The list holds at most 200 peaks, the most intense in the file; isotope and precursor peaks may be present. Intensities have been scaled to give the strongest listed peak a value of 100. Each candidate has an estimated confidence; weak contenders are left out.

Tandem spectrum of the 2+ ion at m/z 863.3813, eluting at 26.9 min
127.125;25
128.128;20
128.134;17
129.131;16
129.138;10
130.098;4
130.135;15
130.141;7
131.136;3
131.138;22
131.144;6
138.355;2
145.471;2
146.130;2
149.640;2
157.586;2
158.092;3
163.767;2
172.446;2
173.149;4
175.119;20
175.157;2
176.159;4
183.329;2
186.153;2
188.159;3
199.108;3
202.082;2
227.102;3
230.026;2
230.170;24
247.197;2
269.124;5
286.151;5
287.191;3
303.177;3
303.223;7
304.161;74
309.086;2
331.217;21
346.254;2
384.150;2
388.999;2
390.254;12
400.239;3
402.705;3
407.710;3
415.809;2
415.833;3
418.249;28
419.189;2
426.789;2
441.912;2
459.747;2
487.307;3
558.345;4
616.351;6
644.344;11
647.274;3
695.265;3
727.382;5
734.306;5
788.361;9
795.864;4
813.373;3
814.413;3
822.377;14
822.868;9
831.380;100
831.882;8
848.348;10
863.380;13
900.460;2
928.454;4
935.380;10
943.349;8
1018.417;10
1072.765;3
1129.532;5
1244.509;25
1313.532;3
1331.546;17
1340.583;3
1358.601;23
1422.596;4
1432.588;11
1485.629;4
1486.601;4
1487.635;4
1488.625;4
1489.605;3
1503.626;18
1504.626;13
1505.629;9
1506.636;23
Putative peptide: [+229.1629]-TSPEM[+15.9949]SNSNNDER - 99%
PTMs: a TMT 6/10/11-plex tag on the N-terminus and oxidation on M5
Elemental formula: C63[13C]4H109N20[15N]O30S
Peak labels: 127.125: reporter | 128.128: reporter | 128.134: reporter | 129.131: reporter | 129.138: reporter | 130.135: reporter | 130.141: reporter | 131.136: reporter | 131.138: reporter | 131.144: reporter | 158.092: y1-NH3 | 175.119: y1 | 230.170: intact tag | 286.151: y2-H2O | 303.223: a1 | 304.161: y2 | 331.217: b1 | 390.254: a2 | 400.239: b2-H2O | 418.249: b2 | 419.189: y3 | 487.307: a3 | 616.351: a4 | 644.344: b4 | 647.274: y5 | 727.382: b5-CH4SO | 734.306: y6 | 814.413: b6-CH4SO | 831.380: p-CH4SO^2 | 831.882: p-CH4SO^2 iso1 | 848.348: y7 | 863.380: p^2 | 928.454: b7-CH4SO | 935.380: y8 | 1018.417: y9-CH4SO | 1129.532: b9-CH4SO | 1244.509: y11-CH4SO | 1331.546: y12-CH4SO | 1358.601: b11-CH4SO | 1422.596: b11 | 1487.635: b12-CH4SO

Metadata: The sample was taken from Homo sapiens. Recorded for this sample: material: cells; medium: IMDM with GlutaMAX and 10% fetal bovine serum; extract: pSer/pThr phosphopeptides (Ti4+-IMAC). The proteins were cleaved with trypsin. Recorded with HCD fragmentation (instrument: Q Exactive Plus).